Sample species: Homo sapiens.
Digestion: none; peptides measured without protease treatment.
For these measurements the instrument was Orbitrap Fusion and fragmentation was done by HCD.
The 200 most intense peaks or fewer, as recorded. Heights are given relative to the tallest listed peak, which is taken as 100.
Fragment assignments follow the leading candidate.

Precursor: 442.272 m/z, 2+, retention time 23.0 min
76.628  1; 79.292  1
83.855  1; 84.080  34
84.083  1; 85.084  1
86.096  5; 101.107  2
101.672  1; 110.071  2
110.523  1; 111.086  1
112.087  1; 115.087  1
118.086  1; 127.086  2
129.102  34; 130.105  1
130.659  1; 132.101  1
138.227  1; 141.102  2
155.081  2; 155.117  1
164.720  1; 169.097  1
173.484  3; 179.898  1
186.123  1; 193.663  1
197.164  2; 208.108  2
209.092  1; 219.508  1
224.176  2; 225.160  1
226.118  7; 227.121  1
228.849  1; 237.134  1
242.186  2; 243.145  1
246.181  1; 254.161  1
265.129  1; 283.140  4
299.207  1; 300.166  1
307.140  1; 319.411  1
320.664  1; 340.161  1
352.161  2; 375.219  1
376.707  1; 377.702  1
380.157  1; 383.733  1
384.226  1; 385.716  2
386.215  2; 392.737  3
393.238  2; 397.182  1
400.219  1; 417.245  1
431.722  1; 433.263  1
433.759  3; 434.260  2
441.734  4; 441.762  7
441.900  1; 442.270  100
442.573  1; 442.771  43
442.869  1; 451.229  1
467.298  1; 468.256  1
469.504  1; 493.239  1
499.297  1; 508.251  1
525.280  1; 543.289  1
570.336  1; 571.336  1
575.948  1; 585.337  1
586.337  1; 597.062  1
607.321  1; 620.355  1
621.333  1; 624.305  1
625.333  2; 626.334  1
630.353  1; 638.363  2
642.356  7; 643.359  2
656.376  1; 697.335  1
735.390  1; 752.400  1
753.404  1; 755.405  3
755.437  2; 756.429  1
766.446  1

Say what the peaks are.
84.08 immonium K-NH3 | 85.08 immonium K-NH3 isotope | 86.10 immonium L/I | 101.11 a1 | 118.09 y1 | 224.18 b2-H2O | 225.16 b2-NH3 | 226.12 internal GPA | 227.12 internal GPA isotope | 242.19 b2 | 246.18 y2 | 283.14 internal GPAG | 299.21 b3 | 300.17 internal GNK | 340.16 internal PAGN | 375.22 b8-NH3++ | 383.73 b8++ | 400.22 y4-NH3 | 417.25 y4 | 433.26 prec-H2O++ | 433.76 prec-NH3++ | 434.26 prec-NH3++ isotope | 442.27 prec++ | 442.77 prec++ isotope | 467.30 b5 | 468.26 internal PAGNK | 585.34 y6 | 586.34 y6 isotope | 620.36 b7-H2O | 621.33 b7-NH3 | 625.33 y7-NH3 | 626.33 y7-NH3 isotope | 638.36 b7 | 642.36 y7 | 643.36 y7 isotope | 755.44 y8 | 766.45 b8

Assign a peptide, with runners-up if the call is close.
KLGPAGNKV
Estimated confidence: 0.99

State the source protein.
Protein kinase C alpha type (PRKCA, P17252), residues 309 to 317.

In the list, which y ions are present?
y1, y2, y4, y6, y7 and y8.

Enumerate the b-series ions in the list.
b2, b3, b5, b7 and b8.

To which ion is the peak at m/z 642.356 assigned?
The peak at m/z 642.356 is the ion y7, which here means the last 7 residues (GPAGNKV), charge 1+.